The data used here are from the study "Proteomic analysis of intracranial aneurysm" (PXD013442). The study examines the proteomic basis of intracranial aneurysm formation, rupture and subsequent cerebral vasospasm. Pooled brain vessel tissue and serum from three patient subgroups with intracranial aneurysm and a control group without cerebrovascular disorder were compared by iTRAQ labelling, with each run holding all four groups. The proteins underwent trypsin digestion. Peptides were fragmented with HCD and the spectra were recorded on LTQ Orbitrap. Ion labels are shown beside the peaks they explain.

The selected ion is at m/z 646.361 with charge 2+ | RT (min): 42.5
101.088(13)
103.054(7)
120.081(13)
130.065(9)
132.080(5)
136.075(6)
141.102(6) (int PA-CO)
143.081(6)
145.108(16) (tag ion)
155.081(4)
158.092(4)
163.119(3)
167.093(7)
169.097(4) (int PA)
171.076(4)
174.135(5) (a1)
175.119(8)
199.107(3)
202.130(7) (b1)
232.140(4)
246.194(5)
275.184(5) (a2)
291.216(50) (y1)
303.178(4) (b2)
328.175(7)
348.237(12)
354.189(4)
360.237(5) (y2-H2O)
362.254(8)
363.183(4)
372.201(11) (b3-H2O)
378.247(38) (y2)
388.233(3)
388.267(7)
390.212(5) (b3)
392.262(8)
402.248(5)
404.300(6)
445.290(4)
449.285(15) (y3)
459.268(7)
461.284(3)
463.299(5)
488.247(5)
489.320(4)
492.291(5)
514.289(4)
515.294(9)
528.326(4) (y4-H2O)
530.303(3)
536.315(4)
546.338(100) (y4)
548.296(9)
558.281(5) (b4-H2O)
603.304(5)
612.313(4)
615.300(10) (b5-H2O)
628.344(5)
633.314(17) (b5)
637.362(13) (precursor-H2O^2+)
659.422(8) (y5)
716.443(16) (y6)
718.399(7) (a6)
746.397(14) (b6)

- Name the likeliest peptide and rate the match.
  #1 (itraq4)-GTSWGLPASK(itraq4), probability 0.99

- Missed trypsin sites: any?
  Missed cleavages: none.

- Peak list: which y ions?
  y1, y2, y3, y4, y5 and y6.